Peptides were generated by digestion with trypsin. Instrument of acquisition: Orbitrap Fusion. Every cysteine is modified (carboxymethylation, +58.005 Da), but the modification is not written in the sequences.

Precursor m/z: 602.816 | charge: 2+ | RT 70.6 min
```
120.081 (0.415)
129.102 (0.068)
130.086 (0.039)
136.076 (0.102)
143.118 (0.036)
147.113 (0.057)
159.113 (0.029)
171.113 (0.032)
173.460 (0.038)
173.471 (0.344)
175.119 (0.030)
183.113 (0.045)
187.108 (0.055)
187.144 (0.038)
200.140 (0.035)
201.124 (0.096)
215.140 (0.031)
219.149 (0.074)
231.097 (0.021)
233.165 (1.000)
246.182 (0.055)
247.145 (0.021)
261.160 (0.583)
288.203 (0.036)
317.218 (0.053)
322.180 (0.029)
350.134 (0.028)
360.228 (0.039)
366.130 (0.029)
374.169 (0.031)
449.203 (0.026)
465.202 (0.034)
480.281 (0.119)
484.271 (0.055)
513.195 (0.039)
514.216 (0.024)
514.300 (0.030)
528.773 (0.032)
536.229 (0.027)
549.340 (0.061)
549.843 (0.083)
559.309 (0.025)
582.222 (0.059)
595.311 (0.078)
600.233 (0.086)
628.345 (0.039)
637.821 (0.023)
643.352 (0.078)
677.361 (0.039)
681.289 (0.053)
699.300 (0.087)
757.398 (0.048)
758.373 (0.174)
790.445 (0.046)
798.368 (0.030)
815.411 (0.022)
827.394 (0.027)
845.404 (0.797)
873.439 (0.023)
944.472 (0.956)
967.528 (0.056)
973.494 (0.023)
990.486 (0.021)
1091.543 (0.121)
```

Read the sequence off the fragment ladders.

In neutral form, the 2+ precursor at m/z 602.816 has a mass of 1203.617 Da.

In the y series, reading runs from the C-terminus and begins at water plus a proton (19.018):
y1 147.113: +128.095 = K
y2 246.182: +99.069 = V
y3 317.218: +71.036 = A
y4 480.281: +163.063 = Y
y5 595.311: +115.030 = D
y6 758.373: +163.062 = Y
y7 845.404: +87.031 = S
y8 944.472: +99.068 = V
y9 1091.543: +147.071 = F
Remainder from the last y ion to MH+: 113.08 = L/I

b series (read from the N-terminus; start 1.007, a proton):
b2 261.160: +260.153 = a gap that may be F + L/I (this step gives no order)
b3 360.228: +99.068 = V

The peptide assignment is LFVSYDYAVK, for which the calculated mass is 1203.618 Da. The masses do not tell L from I, so that choice is not read from the ladders.

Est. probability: 99%
Ions assigned: imm(F) (120.081) | y1-H2O (129.102) | y1-NH3 (130.086) | imm(Y) (136.076) | internal AV-CO (143.118) | y1 (147.113) | internal VS-CO (159.113) | internal AV (171.113) | internal VS (187.108) | internal FV-CO (219.149) | a2 (233.165) | y2 (246.182) | internal FV (247.145) | b2 (261.160) | y3 (317.218) | internal DYA (350.134) | b3 (360.228) | internal SYD (366.130) | internal DYAV (449.203) | y4 (480.281) | internal YDYA (513.195) | y5 (595.311) | y6 (758.373) | y7-H2O (827.394) | y7 (845.404) | y8 (944.472) | y9 (1091.543)